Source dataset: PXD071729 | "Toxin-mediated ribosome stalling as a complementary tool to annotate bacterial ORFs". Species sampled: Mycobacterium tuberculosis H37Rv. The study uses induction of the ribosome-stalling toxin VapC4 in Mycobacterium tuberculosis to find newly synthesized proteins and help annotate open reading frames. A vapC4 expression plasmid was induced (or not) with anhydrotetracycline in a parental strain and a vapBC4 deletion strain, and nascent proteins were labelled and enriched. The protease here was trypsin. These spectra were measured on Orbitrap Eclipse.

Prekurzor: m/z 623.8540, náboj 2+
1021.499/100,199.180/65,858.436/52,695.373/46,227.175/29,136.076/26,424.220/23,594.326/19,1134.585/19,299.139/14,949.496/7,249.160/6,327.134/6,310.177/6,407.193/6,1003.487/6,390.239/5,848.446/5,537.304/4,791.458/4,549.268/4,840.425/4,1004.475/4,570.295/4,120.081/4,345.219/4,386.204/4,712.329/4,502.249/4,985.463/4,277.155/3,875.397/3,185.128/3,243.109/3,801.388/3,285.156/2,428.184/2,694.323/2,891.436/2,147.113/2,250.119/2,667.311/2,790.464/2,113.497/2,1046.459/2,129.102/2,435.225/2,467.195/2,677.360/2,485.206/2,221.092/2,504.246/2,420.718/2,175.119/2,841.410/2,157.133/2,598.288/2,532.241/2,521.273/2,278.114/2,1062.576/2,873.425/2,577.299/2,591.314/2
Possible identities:
#1 LALTGSLTVTDR [90%]
Modified residues: none
Molecular formula: C53H95N15O19
Cleavages seen: 5 of 11
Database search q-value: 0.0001
Protein match: Nuclease SbcCD subunit D (Rv1277, Q50699)
Protein's organism: Mycobacterium tuberculosis
Fragment annotation: y_1 +R (175.119), y_5 (591.314), y_8 +GSL (848.446), y_9 +T (949.496), y_10 +L (1062.576), b_2 +LA (185.128), a_2 (157.133)
Further peaks fit a co-eluting peptide: ILYYTGINYK, charge 2, m/z 624.34; its peaks: y_1 (147.113), b_2 (227.175), y_2 (310.177), b_3 (390.239), y_3 (424.220), y_4 (537.304), y_5 (594.326), y_6 (695.373), y_7 (858.436), y_8 (1021.499), y_9 (1134.585)